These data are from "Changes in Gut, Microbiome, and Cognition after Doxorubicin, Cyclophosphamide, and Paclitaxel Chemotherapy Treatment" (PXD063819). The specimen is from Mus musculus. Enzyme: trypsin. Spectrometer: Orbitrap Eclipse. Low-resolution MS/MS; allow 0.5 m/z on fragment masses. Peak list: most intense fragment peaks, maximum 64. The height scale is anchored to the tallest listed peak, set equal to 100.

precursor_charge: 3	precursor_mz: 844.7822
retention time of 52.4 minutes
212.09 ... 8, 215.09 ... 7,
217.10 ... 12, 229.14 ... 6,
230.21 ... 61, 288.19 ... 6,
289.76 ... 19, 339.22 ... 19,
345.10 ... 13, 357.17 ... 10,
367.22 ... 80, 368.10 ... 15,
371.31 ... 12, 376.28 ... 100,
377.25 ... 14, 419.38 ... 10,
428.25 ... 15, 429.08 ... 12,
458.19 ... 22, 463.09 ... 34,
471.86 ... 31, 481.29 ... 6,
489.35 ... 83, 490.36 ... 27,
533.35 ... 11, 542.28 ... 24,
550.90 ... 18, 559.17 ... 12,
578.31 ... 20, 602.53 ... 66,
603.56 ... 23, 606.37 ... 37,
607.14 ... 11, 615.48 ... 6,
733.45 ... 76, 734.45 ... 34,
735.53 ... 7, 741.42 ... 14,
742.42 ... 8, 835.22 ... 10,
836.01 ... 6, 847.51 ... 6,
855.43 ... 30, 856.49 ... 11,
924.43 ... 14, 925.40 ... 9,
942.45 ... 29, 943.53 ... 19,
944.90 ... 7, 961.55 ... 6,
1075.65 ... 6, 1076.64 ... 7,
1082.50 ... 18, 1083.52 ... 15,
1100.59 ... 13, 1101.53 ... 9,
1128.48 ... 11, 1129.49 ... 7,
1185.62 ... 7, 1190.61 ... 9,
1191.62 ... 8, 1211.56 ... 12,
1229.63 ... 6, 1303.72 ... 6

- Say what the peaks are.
  289.76  b_3++
339.22  a_1+
367.22  b_1+
368.10  b_1+ M+1
371.31  b_4++
376.28  y_1+
377.25  y_1+ M+1
428.25  b_5++
471.86  b_6++
481.29  y_6++
489.35  y_2+
490.36  y_2+ M+1
578.31  b_3+
602.53  y_3+
603.56  y_3+ M+1
606.37  b_8-H2O++
615.48  b_8++
733.45  y_4+
734.45  y_4+ M+1
741.42  b_4+
742.42  b_4+ M+1
855.43  b_5+
856.49  b_5+ M+1
924.43  b_6-H2O+
942.45  b_6+
943.53  b_6+ M+1
961.55  y_6+
1075.65  y_7+
1100.59  a_7+
1128.48  b_7+
1129.49  b_7+ M+1
1190.61  y_8+
1191.62  y_8+ M+1
1211.56  b_8-H2O+
1229.63  b_8+
1303.72  y_9+

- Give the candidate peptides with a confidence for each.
  [TMT6plex]-HPNYNSWTLDNDIMLIK[TMT6plex] (99%)

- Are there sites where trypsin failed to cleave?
  The peptide contains none.

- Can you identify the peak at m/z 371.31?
  The signal at m/z 371.31 corresponds to b_4++, namely the first 4 residues (HPNY), charge 2+.

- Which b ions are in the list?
  b1, b3, b4, b5, b6, b7 and b8.

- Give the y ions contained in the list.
  y1, y2, y3, y4, y6, y7, y8 and y9.